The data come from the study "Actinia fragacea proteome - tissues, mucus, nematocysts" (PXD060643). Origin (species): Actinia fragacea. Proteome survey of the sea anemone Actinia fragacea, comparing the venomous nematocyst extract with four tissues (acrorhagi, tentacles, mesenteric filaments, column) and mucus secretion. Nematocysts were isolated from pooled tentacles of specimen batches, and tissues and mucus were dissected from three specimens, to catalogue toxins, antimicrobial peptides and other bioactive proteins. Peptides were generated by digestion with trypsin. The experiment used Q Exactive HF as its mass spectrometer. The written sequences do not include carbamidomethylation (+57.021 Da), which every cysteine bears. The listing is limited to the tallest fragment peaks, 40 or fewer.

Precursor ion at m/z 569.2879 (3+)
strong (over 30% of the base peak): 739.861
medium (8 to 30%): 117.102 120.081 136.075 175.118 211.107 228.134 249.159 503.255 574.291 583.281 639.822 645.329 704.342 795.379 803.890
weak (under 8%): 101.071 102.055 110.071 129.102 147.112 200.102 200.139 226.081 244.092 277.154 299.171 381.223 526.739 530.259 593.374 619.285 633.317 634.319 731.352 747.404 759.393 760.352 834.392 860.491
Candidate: unknown